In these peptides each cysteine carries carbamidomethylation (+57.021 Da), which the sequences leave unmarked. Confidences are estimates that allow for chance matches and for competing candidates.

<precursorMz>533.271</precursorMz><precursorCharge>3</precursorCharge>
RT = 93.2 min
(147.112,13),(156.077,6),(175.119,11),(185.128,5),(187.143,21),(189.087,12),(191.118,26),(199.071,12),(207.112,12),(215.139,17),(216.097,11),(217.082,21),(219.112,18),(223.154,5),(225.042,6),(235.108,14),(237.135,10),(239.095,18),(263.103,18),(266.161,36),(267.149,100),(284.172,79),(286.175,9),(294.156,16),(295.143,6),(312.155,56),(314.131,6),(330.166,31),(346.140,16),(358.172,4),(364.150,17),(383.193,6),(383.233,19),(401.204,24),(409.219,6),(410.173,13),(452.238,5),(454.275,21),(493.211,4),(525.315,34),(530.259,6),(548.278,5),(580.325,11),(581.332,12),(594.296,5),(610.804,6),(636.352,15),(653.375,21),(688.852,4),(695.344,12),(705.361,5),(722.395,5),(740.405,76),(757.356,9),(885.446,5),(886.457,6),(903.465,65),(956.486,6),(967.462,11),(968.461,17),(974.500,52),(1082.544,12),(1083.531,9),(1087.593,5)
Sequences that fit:
1. FFDTLAYSQAAVHK, near certain, 99%
Theoretical neutral mass: 1596.7936 Da
Bonds covered: 12 of 13
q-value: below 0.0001
Species: Bdellovibrio bacteriovorus
Neutral mass: 1596.791 Da
Stretches of unproven order: none
Peak annotations: y1 (147.11); LA internal (185.13); TL-CO internal (187.14); DT-CO internal (189.09); DT-H2O internal (199.07); AY-CO internal (207.11); TL internal (215.14); SQ internal (216.10); DT internal (217.08); AY internal (235.11); VH internal (237.14); FD internal (263.10); y2-H2O (266.16); a2 (267.15); y2 (284.17); TLA internal (286.18); b2 (295.14); DTL-H2O internal (312.16); DTL internal (330.17); FDT-H2O internal (346.14); SQAA internal (358.17); FDT internal (364.15); y3 (383.23); DTLA internal (401.20); b3 (410.17); y8++ (452.24); y4 (454.28); b4-H2O (493.21); y5 (525.32); y6-NH3 (636.35); y6 (653.38); b6 (695.34); y7-H2O (722.40); y7 (740.41); y8-H2O (885.45); y8-NH3 (886.46); y8 (903.47); y9-H2O (956.49); y9 (974.50); y10 (1087.59)

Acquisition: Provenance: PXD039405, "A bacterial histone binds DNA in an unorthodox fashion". Recorded for this sample: organism: Bdellovibrio bacteriovorus; material: cells; extract: whole cell extract; method: Q Exactive, HCD, 120 min gradient. The proteins had been digested by trypsin. The technique used to fragment the peptides was HCD.